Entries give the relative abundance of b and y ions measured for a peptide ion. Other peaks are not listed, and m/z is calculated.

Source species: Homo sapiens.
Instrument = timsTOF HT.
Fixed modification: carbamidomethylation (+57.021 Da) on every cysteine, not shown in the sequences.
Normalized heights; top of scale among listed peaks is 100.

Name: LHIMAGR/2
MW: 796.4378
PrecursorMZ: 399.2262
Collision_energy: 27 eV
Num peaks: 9
232.140 6 y2
251.150 20 b2
303.178 9 y3
364.234 5 b3
434.218 50 y4
495.275 3 b4
547.302 100 y5
566.312 2 b5
684.361 6 y6

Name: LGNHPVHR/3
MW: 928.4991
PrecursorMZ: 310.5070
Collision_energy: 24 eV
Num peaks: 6
312.178 25 y2
408.715 18 y7++
411.246 25 y3
422.215 11 b4
508.299 100 y4
645.358 7 y5

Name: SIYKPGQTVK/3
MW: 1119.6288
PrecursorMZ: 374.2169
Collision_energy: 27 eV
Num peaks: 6
347.229 37 y3
379.232 38 y7++
475.287 17 y4
532.309 23 y5
629.362 100 y6
757.457 29 y7

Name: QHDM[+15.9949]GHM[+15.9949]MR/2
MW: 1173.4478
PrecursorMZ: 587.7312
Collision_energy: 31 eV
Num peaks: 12
266.125 64 b2
306.159 41 y2
381.152 61 b3
453.195 43 y3
528.187 29 b4
590.254 76 y4
647.275 30 y5
722.267 100 b6
794.311 41 y6
869.303 56 b7
909.338 55 y7
1000.343 22 b8

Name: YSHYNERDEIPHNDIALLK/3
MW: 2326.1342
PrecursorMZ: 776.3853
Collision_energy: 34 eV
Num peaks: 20
510.795 81 y9++
551.225 70 b4
557.402 64 y5
567.338 57 y10++
597.744 83 b9++
631.859 60 y11++
654.286 100 b10++
702.813 49 b11++
771.342 69 b12++
786.472 34 y7
885.877 69 b14++
923.531 37 y8
970.497 63 y16++
977.938 65 b16++
1020.584 34 y9
1034.480 55 b17++
1039.027 59 y17++
1082.543 43 y18++
1091.022 46 b18++
1307.565 36 b10

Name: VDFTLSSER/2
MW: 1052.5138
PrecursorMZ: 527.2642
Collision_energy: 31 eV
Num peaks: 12
215.103 23 b2
304.162 14 y2
362.171 11 b3
391.194 39 y3
463.219 13 b4
478.226 81 y4
576.303 10 b5
591.310 37 y5
663.335 17 b6
692.357 100 y6
839.426 53 y7
954.453 69 y8

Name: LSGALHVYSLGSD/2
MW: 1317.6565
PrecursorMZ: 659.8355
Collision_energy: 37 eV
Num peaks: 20
221.077 41 y2
258.145 19 b3
278.098 32 y3
329.182 24 b4
391.182 24 y4
442.266 17 b5
478.214 48 y5
579.325 35 b6
641.278 31 y6
678.393 92 b7
740.346 16 y7
841.457 100 b8
877.405 29 y8
928.489 87 b9
990.489 48 y9
1041.573 37 b10
1061.526 35 y10
1098.594 67 b11
1118.548 20 y11
1205.580 14 y12

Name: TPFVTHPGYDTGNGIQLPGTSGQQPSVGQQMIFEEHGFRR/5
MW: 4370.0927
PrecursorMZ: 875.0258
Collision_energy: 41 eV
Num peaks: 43
346.176 14 b3
401.209 34 y6++
445.245 12 b4
478.288 21 y3
535.310 14 y4
539.265 27 y8++
546.292 9 b5
558.261 22 b10++
608.785 15 b11++
637.296 11 b12++
661.327 15 y10++
672.369 9 y5
683.351 19 b6
694.318 23 b13++
722.828 60 b14++
725.356 17 y11++
779.370 39 b15++
801.411 6 y6
817.896 29 y13++
843.400 57 b16++
867.431 33 y14++
899.942 27 b17++
910.947 15 y15++
948.468 20 b18++
959.473 100 y16++
1000.489 9 b9
1023.502 20 y17++
1027.503 21 b20++
1087.532 17 y18++
1099.529 11 b22++
1115.516 15 b10
1116.042 22 y19++
1159.558 10 y20++
1210.082 16 y21++
1227.588 12 b24++
1238.593 9 y22++
1273.585 7 b12
1287.119 28 y23++
1343.661 17 y24++
1387.628 9 b13
1444.649 6 b14
1557.733 10 b15
1685.792 10 b16

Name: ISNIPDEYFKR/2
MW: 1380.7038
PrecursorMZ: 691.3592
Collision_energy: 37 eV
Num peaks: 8
303.214 52 y2
315.166 72 b3
428.250 54 b4
450.282 46 y3
613.346 33 y4
857.415 34 y6
954.468 100 y7
1268.627 35 y10

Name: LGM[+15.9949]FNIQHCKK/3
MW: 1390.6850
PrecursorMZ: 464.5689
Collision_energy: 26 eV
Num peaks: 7
318.148 39 b3
435.238 63 y3
537.779 47 y8++
572.297 29 y4
611.297 52 y9++
639.808 51 y10++
927.483 100 y7

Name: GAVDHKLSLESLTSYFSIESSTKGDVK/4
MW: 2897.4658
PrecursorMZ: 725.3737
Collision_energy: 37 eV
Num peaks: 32
228.134 34 b3
246.181 39 y2
418.230 29 y4
480.220 26 b5
525.783 65 b10++
532.285 100 y10++
546.325 25 y5
569.299 36 b11++
575.801 31 y11++
608.315 30 b6
625.841 36 b12++
647.372 22 y6
649.335 47 y12++
676.364 30 b13++
719.880 27 b14++
721.399 28 b7
730.867 46 y13++
734.404 32 y7
774.383 34 y14++
808.431 25 b8
821.436 23 y8
824.907 34 y15++
918.462 32 b17++
921.515 17 b9
924.965 37 y17++
950.479 19 y9
975.004 26 b18++
1050.558 22 b10
1063.563 30 y10
1137.590 24 b11
1150.595 22 y11
1460.727 14 y13

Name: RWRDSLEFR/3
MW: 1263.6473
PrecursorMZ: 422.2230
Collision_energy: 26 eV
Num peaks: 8
307.662 63 b4++
351.178 89 b5++
451.230 32 y3
472.241 77 b7++
545.775 100 b8++
554.780 99 y8++
564.314 47 y4
651.346 86 y5

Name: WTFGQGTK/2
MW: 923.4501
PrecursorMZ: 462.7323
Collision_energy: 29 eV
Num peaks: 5
305.182 68 y3
433.241 100 y4
490.262 55 y5
637.330 68 y6
738.378 68 y7